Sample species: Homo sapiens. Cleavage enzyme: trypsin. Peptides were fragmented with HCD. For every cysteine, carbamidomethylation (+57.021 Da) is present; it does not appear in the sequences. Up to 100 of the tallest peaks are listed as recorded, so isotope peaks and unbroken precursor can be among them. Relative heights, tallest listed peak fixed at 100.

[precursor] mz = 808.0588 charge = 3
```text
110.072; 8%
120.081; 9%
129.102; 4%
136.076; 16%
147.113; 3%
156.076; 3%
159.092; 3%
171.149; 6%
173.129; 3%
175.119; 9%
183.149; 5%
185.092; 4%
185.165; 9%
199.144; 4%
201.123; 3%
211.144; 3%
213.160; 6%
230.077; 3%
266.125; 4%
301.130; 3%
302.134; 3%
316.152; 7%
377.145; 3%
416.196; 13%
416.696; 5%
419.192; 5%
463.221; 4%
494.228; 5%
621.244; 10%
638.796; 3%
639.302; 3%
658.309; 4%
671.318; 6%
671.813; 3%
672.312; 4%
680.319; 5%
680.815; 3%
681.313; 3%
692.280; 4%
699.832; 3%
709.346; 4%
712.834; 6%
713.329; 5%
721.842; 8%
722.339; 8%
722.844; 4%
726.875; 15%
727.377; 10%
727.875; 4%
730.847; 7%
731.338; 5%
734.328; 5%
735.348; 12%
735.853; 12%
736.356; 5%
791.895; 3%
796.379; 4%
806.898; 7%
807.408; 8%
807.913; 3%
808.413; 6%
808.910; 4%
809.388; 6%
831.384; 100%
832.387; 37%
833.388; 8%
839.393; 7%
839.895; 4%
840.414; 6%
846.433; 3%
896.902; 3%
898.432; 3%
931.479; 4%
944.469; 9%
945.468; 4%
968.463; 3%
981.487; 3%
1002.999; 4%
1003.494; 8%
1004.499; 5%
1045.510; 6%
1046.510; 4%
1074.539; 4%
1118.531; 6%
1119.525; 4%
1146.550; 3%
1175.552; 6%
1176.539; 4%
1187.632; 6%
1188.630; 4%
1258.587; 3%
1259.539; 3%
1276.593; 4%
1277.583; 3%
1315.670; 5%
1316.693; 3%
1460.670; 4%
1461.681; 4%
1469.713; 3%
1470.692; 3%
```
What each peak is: H immonium (110.072); F immonium (120.081); Y immonium (136.076); int(IS-CO) (173.129); y(1) (175.119); int(LP-CO) (183.149); a(2) (185.165); int(IS) (201.123); int(LP) (211.144); b(2) (213.160); int(ISD) (316.152); y(7)++ (416.196); y(7)++ isotope (416.696); y(3) (419.192); y(5) (621.244); b(12)++ (638.796); b(12)++ isotope (639.302); b(13)-H2O++ (680.319); b(13)-H2O++ isotope (680.815); b(13)-H2O++ 2nd isotope (681.313); b(14)-H2O++ (730.847); b(14)-NH3++ (731.338); y(6) (734.328); b(15)++ (796.379); y(7) (831.384); y(7) isotope (832.387); y(7) 2nd isotope (833.388); y(8) (944.469); y(8) isotope (945.468); b(9) (1003.494); b(9) isotope (1004.499); y(9) (1045.510); y(9) isotope (1046.510); b(10) (1118.531); b(10) isotope (1119.525); y(10) (1146.550); b(11) (1175.552); b(12)-H2O (1258.587); b(12) (1276.593); b(14)-H2O (1460.670); b(14)-NH3 (1461.681)
Assignment: VINAAHSFYN(deam)GTTTLPISDEDR
Assignment confidence: 99%
Lower-ranked matches: -
Mods: deamidation on N10; Elemental formula: C105H160N28O38; Precursor error: +4.0 ppm; Intensity explained: 56%; Backbone bonds with an ion: 12 of 21; From protein: GMP synthase [glutamine-hydrolyzing] (GMPS, P49915); Protein positions: 296-317; Organism: Homo sapiens; Precursor neutral mass: 2421.155 Da